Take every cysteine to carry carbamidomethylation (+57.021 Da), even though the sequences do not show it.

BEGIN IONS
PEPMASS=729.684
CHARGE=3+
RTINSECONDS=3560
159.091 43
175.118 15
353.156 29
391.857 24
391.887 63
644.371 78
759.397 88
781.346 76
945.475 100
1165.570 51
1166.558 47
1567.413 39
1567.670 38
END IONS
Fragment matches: 175.118 (y1), 644.371 (y5), 759.397 (y6), 945.475 (y7), 1165.570 (y9), 353.156 (b3), 781.346 (b7), 159.091 (W immonium)
Top hit: SQHLGEELQGYWDQEVLR (0.90)
Modifications: none | Elemental formula: C96H143N27O32 | Share of listed intensity explained: 69% | Neutral mass: 2186.030 Da | Residues whose order the peaks leave open: S1-H3, L4-E7, L8-Q9, G10-Y11, Q14-L17

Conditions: The sample analysed here came from Bos taurus. Recorded for this sample: strain: TBL20 (BL20 infected with Theileria annulata Hissar); material: extracellular vesicles from culture supernatant; treatment: Theileria annulata infection; time: 12 hours conditioning; medium: RPMI with 20% EV-depleted fetal calf serum; extract: ultracentrifugation EV pellet, tryptic digest. Digested with trypsin. MS/MS acquired on Q Exactive.